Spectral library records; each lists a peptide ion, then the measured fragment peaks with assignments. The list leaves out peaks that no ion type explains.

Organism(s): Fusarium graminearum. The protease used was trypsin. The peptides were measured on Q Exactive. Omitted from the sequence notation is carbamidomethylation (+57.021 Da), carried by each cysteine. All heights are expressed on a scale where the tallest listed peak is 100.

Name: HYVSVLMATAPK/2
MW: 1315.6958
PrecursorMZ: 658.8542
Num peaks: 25
104.053 8 immonium M
110.072 100 immonium H
129.103 22 y1-H2O
130.087 5 y1-NH3
136.076 13 immonium Y
147.113 18 y1
226.155 18 y2-H2O
244.166 66 y2
273.135 58 a2
301.130 69 b2
315.204 10 y3
382.187 20 b3-H2O
400.196 8 b3
416.252 6 y4
469.223 6 b4-H2O
487.292 6 y5
568.294 10 b5-H2O
618.333 7 y6
699.384 15 b6
731.416 8 y7
830.432 7 b7
917.516 19 y9
984.494 7 b9-H2O
1016.584 30 y10
1055.529 10 b10-H2O
Estimated probability: 99%